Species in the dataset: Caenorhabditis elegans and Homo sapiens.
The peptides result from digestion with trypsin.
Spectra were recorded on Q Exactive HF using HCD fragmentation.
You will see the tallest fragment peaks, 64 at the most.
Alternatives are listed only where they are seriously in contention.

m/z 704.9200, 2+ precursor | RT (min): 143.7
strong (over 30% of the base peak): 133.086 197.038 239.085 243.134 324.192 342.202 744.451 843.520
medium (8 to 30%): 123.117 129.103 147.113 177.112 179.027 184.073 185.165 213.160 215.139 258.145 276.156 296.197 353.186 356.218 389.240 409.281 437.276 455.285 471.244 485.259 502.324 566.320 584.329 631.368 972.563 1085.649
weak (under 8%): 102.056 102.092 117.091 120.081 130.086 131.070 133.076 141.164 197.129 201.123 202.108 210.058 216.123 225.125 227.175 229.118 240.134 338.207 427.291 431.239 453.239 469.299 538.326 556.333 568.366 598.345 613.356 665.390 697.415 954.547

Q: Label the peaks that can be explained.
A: 243.134 -> LE internal; 324.192 -> b3; 843.520 -> y7; 744.451 -> y6; 342.202 -> VLE internal; 437.276 -> b4; 972.563 -> y8; 389.240 -> y3; 356.218 -> IEL internal; 566.320 -> b5; 502.324 -> y4; 296.197 -> a3; 631.368 -> y5; 215.139 -> LE-CO internal; 276.156 -> y2; 213.160 -> LV internal; 258.145 -> y2-H2O; 185.165 -> LV-CO internal; 409.281 -> a4; 455.285 -> LVLE internal; 147.113 -> y1; 471.244 -> EVIE internal; 1085.649 -> y9; 485.259 -> ELLE internal; 129.103 -> y1-H2O; 665.390 -> b6; 613.356 -> y5-H2O; 954.547 -> y8-H2O; 225.125 -> b2; 197.129 -> a2; 229.118 -> EV internal; 130.086 -> y1-NH3; 201.123 -> EV-CO internal; 227.175 -> LL internal; 469.299 -> IELL internal; 102.056 -> Imm-E; 338.207 -> IEL-H2O internal; 538.326 -> a5

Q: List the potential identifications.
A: [Gln->pyro-Glu]-QLVLEVIELLEK
Assignment confidence: 99%
Not ruled out: none

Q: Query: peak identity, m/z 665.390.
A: The ion observed at m/z 665.390 is b6. It represents the first 6 residues (QLVLEV), charge 1+.

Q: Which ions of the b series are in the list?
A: b2, b3, b4, b5 and b6.

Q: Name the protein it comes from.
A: Mitochondrial proton/calcium exchanger protein (letm-1, Q9XVM0, Caenorhabditis elegans), residues 651 to 662.